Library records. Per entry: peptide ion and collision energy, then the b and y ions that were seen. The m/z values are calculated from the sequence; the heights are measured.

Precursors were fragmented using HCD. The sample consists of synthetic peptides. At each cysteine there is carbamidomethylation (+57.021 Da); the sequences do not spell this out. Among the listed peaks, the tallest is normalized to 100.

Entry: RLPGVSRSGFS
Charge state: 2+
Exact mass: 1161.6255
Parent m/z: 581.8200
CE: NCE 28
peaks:
	106.050|14 y1
	253.118|15 y2
	270.192|66 b2
	383.738|49 b7^2+
	427.254|10 b8^2+
	447.227|54 y9^2+
	455.764|8 b9^2+
	503.769|7 y10^2+
	523.335|24 b5
	529.299|93 b10^2+
	553.273|12 y5
	610.367|9 b6
	893.448|100 y9
	1006.532|43 y10

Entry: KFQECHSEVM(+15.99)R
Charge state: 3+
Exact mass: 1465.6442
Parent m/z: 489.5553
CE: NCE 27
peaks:
	175.119|4 y1
	276.171|5 b2
	319.152|2 y5^2+
	322.154|3 y2
	387.682|7 y6^2+
	404.229|1 b3
	415.684|22 b6^2+
	421.223|9 y3
	459.200|18 b7^2+
	467.697|24 y7^2+
	523.722|11 b8^2+
	532.218|10 y8^2+
	533.272|7 b4
	550.265|15 y4
	596.248|24 y9^2+
	637.297|39 y5
	646.774|2 b10^2+
	669.782|100 y10^2+
	693.302|8 b5
	774.356|5 y6
	830.361|2 b6
	934.387|3 y7
	1063.430|3 y8

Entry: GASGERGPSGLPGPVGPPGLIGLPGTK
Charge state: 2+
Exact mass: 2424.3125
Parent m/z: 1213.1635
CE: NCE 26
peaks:
	147.113|1 y1
	248.160|2 y2
	305.182|1 y3
	402.235|100 y4
	515.319|5 y5
	558.263|5 b6
	572.340|22 y6
	615.284|3 b7
	685.424|6 y7
	688.849|1 b16^2+
	737.376|1 b17^2+
	798.508|1 y8
	799.369|3 b9
	814.413|1 b19^2+
	855.530|1 y9
	856.391|2 b10
	870.955|3 b20^2+
	927.497|2 b21^2+
	952.583|2 y10
	956.008|5 b22^2+
	969.475|35 b11
	1012.550|17 b23^2+
	1049.635|7 y11
	1061.076|2 b24^2+
	1066.528|1 b12
	1105.618|1 y24^2+
	1106.657|11 y12
	1123.549|3 b13
	1140.111|3 b26^2+
	1184.653|1 y26^2+
	1302.778|2 y14
	1319.670|11 b15
	1376.692|8 b16
	1456.852|15 y16
	1473.745|2 b17
	1626.958|1 y18
	1740.903|1 b20
	1853.987|3 b21
	1911.008|1 b22

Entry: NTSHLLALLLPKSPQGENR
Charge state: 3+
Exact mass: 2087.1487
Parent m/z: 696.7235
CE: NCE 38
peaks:
	175.119|46 y1
	216.098|11 b2
	289.162|10 y2
	350.672|6 y6^2+
	440.189|11 b4
	458.236|8 y8^2+
	475.226|11 y4
	506.762|15 y9^2+
	553.273|15 b5
	603.284|7 y5
	666.357|24 b6
	700.337|57 y6
	737.394|35 b7
	787.369|54 y7
	850.478|39 b8
	915.464|27 y8
	963.562|12 b9
	1012.517|100 y9
	1125.601|16 y10
	1238.685|11 y11